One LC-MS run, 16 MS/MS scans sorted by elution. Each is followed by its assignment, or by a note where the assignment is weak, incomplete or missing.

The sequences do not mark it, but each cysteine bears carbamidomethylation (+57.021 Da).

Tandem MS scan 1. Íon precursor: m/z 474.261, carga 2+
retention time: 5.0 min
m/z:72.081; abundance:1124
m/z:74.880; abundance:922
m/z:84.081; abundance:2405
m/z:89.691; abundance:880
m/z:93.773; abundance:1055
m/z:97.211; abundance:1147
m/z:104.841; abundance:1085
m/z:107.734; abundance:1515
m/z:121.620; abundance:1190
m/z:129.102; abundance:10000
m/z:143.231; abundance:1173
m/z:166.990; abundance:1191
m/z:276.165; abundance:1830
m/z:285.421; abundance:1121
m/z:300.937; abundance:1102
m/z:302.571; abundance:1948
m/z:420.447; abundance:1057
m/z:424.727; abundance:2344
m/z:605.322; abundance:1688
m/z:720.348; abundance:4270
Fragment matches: nothing assigned
Best hit: unknown

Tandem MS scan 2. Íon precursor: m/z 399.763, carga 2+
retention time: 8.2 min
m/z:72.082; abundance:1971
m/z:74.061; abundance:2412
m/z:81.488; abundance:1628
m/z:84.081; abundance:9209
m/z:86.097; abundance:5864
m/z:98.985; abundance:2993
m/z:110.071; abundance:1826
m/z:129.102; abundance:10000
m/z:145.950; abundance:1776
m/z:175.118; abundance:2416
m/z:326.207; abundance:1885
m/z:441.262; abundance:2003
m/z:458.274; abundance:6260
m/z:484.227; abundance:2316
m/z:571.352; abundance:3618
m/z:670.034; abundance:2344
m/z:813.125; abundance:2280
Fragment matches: 175.118 [y1 +R]; 458.274 [y4 +PVS]; 571.352 [y5 +I]; 72.082 [imm V]; 84.081 [imm K-NH3]; 86.097 [imm L/I]
Best hit: KVIPVSR
Confidence: 85%
Calculated monoisotopic mass: 797.5123 Da
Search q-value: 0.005
Protein's organism: Aspergillus brasiliensis
Order not fixed by the main ion series: K1-V2, P4-S6

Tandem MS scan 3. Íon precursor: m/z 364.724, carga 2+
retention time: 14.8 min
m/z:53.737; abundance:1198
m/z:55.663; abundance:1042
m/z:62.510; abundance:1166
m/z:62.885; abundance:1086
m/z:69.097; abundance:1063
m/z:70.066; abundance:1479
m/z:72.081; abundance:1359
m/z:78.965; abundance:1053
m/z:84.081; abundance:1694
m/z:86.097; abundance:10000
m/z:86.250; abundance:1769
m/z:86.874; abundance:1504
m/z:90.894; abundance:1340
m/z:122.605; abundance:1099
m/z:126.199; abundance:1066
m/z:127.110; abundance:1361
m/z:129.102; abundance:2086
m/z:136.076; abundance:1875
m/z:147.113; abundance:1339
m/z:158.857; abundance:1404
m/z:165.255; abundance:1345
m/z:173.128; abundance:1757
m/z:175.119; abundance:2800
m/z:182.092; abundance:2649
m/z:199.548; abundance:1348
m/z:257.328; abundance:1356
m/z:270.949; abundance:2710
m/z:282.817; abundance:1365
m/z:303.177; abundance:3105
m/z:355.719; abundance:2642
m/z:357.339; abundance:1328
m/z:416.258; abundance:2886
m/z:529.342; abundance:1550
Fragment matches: nothing assigned
Best hit: none found

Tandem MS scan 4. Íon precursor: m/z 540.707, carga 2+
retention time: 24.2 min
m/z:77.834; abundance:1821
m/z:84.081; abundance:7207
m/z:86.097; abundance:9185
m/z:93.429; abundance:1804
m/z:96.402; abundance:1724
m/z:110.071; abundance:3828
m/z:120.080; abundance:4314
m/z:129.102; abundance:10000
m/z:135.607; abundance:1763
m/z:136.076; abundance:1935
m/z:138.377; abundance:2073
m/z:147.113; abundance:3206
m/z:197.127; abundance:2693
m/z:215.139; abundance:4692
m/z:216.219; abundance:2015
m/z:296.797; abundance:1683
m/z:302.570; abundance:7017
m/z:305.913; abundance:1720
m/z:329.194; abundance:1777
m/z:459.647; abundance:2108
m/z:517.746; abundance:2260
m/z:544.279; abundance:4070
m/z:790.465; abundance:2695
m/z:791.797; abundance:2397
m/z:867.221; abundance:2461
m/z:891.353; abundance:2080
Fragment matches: nothing assigned
Best hit: unknown

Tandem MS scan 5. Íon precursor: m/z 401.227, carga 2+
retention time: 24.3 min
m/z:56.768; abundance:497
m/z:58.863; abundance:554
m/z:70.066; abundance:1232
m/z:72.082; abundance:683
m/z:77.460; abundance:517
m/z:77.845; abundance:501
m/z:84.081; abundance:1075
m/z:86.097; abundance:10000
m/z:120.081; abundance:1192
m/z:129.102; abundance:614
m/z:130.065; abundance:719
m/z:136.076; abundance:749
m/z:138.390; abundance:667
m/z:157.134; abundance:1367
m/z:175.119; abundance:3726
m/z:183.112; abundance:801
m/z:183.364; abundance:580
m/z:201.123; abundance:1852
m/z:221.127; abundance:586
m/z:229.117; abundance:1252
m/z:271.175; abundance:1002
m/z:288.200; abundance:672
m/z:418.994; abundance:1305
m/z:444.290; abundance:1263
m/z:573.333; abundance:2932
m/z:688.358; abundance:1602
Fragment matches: 175.119 [y1 +R]; 288.200 [y2 +I]; 444.290 [y4 +GV]; 573.333 [y5 +E]; 688.358 [y6 +D]; 229.117 [b2 +LD]; 271.175 [y2-NH3]; 201.123 [a2]; 72.082 [imm V]; 86.097 [imm L/I]
Best hit: LDEGVIR
Confidence: 90%
Calculated monoisotopic mass: 800.4392 Da
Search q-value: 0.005
Protein's organism: Aspergillus brasiliensis
Order not fixed by the main ion series: G4-V5

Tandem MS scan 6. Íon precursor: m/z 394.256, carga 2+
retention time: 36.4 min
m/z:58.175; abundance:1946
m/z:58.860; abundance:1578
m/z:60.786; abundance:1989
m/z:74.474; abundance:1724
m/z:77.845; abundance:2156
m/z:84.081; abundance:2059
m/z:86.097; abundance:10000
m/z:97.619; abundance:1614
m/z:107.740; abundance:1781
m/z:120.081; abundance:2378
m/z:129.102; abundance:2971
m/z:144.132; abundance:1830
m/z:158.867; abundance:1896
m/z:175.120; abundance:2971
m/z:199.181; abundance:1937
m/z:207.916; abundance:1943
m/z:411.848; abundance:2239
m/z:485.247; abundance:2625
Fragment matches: nothing assigned
Best hit: none found

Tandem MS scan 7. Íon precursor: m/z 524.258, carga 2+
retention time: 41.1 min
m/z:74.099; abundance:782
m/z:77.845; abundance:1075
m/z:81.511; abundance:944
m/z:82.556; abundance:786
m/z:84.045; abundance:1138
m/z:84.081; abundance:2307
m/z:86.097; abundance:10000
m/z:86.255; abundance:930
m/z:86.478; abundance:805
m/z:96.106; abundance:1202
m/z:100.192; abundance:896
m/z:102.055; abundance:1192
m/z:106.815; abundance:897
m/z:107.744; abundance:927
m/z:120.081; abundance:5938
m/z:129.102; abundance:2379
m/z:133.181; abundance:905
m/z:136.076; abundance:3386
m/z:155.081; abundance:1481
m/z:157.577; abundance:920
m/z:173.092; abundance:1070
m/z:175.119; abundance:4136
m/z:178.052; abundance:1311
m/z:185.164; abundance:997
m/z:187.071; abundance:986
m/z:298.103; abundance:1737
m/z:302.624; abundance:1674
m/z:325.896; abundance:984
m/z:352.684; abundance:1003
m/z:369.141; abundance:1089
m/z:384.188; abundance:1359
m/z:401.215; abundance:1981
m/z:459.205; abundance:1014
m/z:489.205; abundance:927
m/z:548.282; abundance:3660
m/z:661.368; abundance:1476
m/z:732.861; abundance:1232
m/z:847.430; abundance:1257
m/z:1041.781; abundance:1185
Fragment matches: 175.119 [y1 +R]; 401.215 [y3 +PE]; 548.282 [y4 +F]; 661.368 [y5 +L]; 847.430 [y7 +DA]; 384.188 [y3-NH3]; 298.103 [b3-H2O]; 369.141 [b4-H2O]; 102.055 [a1]; 173.092 [a2]; 187.071 [int AD]; 84.045 [imm E-H2O]; 86.097 [imm L/I]; 120.081 [imm F]
Best hit: EADALFPER
Confidence: 90%
Calculated monoisotopic mass: 1046.5033 Da
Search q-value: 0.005
Protein's organism: Aspergillus brasiliensis
Order not fixed by the main ion series: E1-A2, D3-A4, P7-E8

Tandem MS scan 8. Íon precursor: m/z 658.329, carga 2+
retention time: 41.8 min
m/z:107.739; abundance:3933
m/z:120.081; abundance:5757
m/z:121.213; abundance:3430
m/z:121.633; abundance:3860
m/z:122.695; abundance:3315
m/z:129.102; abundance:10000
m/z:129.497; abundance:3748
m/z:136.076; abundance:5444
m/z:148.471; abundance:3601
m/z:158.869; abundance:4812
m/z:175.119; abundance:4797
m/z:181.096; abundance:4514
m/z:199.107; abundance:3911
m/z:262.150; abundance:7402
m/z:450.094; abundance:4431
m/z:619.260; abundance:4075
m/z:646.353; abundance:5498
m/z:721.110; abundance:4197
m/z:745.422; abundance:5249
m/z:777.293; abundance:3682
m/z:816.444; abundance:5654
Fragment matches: 175.119 [y1 +R]; 262.150 [y2 +S]; 646.353 [y6]; 745.422 [y7 +V]; 816.444 [y8 +A]
Best hit: DDPTAAVVVADSR
Confidence: 90%
Calculated monoisotopic mass: 1314.6416 Da
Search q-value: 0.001
Protein's organism: Aspergillus brasiliensis
Order not fixed by the main ion series: D1-A5, V8-D11

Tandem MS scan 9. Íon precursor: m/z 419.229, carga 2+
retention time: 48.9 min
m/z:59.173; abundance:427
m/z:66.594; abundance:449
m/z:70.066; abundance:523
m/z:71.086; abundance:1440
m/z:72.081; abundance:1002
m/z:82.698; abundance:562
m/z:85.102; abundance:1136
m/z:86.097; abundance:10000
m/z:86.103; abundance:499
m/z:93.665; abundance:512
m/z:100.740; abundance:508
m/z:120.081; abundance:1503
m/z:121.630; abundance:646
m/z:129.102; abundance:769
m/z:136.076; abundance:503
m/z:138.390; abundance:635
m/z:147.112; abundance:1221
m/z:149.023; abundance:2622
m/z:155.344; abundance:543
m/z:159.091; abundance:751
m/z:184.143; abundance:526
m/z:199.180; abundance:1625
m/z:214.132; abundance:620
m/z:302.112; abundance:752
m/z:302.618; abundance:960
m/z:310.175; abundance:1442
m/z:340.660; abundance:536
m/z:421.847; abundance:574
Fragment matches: nothing assigned
Best hit: unknown

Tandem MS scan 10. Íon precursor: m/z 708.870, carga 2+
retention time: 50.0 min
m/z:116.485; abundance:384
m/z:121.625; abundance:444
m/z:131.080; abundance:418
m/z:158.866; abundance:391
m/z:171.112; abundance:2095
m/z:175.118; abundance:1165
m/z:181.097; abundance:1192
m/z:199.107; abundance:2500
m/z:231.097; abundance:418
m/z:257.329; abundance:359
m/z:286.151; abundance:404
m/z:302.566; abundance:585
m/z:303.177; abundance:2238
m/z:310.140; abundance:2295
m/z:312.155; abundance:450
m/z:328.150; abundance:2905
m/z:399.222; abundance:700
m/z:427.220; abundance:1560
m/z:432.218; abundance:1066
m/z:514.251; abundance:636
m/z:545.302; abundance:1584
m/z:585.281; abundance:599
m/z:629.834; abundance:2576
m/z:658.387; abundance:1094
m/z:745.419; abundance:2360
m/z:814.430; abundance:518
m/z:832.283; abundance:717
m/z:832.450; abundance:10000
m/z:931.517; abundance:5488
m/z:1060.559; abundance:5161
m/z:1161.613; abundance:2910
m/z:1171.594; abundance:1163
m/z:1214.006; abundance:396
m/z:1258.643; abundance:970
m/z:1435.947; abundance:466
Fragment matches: nothing assigned
Best hit: not identified

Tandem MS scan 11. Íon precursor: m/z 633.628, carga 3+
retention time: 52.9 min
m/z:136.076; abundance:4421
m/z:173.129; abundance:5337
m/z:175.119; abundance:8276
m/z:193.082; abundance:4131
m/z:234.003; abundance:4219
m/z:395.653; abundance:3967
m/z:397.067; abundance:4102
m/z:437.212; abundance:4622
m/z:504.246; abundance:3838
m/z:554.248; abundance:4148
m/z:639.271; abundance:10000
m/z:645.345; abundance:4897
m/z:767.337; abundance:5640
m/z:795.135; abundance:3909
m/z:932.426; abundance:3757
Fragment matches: 175.119 [y1 +R]; 437.212 [y3 +FD]; 639.271 [y5 +SD]; 767.337 [y6 +Q]; 932.426 [b8]; 173.129 [a2]
Best hit: LSSHWSSFVTQSDFDR
Confidence: 90%
Calculated monoisotopic mass: 1897.8595 Da
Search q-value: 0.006
Protein's organism: Aspergillus brasiliensis
Order not fixed by the main ion series: L1-F8, V9-T10, S12-D13, F14-D15

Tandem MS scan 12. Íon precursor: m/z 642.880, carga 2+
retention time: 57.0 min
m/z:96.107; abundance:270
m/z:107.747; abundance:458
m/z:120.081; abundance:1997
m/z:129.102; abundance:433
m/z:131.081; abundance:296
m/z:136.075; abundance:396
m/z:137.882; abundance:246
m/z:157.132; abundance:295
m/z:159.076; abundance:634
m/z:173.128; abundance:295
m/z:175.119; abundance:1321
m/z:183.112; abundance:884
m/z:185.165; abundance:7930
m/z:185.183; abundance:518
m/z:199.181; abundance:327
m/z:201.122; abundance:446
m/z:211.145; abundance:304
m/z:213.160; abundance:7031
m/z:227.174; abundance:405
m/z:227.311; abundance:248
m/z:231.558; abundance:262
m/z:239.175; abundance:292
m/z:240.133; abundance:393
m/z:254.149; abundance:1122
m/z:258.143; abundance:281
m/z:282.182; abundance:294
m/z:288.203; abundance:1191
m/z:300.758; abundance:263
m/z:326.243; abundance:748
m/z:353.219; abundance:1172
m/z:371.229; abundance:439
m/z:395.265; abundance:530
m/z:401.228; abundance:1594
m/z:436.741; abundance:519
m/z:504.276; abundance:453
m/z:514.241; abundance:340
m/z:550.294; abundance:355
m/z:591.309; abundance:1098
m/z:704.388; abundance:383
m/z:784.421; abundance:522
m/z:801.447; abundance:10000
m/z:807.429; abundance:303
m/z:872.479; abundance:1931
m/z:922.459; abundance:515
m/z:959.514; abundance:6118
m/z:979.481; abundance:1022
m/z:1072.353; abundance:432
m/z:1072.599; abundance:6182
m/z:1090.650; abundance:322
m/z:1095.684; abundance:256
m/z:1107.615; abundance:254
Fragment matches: nothing assigned
Best hit: unidentified

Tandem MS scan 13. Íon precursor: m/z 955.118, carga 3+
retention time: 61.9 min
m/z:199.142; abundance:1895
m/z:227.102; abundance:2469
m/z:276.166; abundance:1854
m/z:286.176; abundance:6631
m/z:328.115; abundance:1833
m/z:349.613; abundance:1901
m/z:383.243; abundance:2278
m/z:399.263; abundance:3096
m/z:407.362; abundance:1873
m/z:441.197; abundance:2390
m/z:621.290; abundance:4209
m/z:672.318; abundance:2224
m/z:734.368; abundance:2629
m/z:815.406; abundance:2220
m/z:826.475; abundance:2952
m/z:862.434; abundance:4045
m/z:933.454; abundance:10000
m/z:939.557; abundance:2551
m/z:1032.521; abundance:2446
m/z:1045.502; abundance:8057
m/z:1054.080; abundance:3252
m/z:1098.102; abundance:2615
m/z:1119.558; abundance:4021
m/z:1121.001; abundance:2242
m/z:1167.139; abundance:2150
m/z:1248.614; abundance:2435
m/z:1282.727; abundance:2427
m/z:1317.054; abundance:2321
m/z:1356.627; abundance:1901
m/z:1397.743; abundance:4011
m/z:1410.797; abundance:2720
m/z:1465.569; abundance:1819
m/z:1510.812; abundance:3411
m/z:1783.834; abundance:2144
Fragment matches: nothing assigned
Best hit: no reliable match

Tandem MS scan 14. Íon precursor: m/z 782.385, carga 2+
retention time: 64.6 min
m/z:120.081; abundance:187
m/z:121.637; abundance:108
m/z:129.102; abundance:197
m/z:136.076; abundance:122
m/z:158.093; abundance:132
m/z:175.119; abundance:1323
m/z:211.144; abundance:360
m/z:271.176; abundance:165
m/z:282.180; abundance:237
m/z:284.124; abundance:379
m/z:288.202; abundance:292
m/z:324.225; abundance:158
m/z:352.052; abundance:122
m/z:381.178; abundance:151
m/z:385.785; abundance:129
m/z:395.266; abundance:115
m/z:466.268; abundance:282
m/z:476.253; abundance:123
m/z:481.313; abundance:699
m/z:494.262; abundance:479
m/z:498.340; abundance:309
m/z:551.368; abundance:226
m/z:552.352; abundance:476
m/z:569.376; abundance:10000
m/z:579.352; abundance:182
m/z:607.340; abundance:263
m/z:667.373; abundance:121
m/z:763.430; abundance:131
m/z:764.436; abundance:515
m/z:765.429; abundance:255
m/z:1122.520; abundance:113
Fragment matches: 175.119 [y1 +R]; 211.144 [b2 +LP]; 282.180 [b3 +A]; 466.268 [b5 +SP]; 158.093 [y1-NH3]
Best hit: LPASPARQSHNDDR
Confidence: 75%

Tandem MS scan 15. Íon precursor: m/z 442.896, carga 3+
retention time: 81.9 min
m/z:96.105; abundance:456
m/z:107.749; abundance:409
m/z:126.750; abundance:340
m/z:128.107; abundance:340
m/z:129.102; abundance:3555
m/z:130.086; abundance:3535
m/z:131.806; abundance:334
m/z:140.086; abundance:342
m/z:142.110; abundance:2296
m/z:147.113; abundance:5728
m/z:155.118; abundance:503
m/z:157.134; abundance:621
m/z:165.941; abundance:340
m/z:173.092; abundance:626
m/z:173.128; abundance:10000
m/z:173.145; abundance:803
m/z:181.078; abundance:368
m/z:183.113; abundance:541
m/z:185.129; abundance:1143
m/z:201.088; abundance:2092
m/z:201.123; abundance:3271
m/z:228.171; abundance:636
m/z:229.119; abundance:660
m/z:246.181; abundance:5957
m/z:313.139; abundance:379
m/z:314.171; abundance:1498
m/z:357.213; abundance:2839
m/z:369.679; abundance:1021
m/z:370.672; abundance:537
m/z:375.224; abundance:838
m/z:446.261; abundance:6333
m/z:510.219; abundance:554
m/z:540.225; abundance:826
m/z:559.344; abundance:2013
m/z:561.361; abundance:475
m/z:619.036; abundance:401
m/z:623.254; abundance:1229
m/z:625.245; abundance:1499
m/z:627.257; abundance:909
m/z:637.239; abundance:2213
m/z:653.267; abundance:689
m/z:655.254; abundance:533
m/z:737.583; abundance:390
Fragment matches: nothing assigned
Best hit: no peptide assigned

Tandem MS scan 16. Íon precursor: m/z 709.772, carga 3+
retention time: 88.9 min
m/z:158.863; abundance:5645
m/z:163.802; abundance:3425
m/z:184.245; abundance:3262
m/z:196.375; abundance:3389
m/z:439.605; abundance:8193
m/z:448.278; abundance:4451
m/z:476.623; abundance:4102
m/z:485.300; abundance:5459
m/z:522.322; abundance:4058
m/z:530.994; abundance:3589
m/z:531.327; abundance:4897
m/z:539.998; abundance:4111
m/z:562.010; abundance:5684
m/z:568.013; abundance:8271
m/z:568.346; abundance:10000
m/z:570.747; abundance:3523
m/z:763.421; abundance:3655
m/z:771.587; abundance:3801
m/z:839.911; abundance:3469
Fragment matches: nothing assigned
Best hit: none found

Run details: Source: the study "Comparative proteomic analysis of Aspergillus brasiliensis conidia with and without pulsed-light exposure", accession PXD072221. The sample is from Aspergillus brasiliensis CBS 101740. Recorded for this sample: strain: CBS 101740; material: conidia; treatment: pulsed light; dose: 1.24 J/cm2. Protease used: trypsin. Acquisition instrument: Q Exactive HF.